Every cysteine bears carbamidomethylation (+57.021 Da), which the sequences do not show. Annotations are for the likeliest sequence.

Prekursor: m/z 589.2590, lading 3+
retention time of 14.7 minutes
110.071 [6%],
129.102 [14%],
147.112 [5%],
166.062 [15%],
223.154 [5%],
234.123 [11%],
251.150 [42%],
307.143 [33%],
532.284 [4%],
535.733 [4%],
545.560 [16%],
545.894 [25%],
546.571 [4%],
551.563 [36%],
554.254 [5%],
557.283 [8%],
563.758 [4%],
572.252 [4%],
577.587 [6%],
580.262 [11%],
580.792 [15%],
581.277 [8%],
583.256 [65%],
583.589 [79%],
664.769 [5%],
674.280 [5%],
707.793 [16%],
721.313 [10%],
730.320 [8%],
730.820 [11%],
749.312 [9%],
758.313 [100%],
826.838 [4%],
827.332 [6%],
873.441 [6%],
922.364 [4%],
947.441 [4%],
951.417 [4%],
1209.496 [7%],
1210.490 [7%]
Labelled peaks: 147.112 is y1 +K, 307.143 is y2 +C, 707.793 is y11++, 758.313 is y12++ +T, 826.838 is y13++ +H, 551.563 is y13+++, 251.150 is b2 +IH, 730.320 is b12++, 129.102 is y1-H2O, 1210.490 is y9-H2O, 749.312 is y12-H2O++, 721.313 is b12-H2O++, 223.154 is a2, 583.256 is precursor-H2O+++, 583.589 is precursor-NH3+++, 110.071 is H immonium, 730.820 is b12++ 13C
Top hit: IHTGERPYECTDCK (confidence 0.90)
Mods: only the fixed ones
Calculated monoisotopic mass: 1764.7560 Da
Precursor error: -0.4 ppm
Matched intensity: 71%
Bond coverage: 5 of 13
Observed mass: 1764.755 Da
Residues the ladder does not order: G4-D12

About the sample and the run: Fragmentation = HCD. No biological sample was used; the peptides were synthesised.